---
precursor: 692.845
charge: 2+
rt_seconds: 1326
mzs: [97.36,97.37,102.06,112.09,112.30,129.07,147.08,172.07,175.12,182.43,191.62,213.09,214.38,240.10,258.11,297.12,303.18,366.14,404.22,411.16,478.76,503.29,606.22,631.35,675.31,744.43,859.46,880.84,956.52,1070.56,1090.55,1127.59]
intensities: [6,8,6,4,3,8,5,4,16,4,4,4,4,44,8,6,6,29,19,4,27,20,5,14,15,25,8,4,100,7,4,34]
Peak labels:
  102.06 a1
  112.09 Imm-R-NH3
  172.07 int(GN)
  175.12 y1
  213.09 int(PD)
  240.10 b2-H2O
  258.11 b2
  297.12 b3-H2O
  303.18 y2
  404.22 y3
  411.16 b4-H2O
  478.76 y8++
  503.29 y4
  631.35 y5
  744.43 y6
  859.46 y7
  956.52 y8
  1070.56 y9
  1127.59 y10
Proposed peptide: EQGNPDLQVTQR [confident]
Mods: none
Theoretical neutral mass: 1383.6743 Da
Bonds covered: 10 of 11
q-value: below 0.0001
From protein: Transcriptional regulator, XRE family (Pden_3847, A1B8R9)
Species: Paracoccus denitrificans
Measured neutral mass: 1383.675 Da

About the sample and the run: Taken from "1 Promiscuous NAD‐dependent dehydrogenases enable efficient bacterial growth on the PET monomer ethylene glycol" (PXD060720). Sample species: Paracoccus denitrificans SD1. Sample details: material: cells. For digestion, trypsin was used. The instrument was Orbitrap Exploris 480, and the fragmentation method was HCD.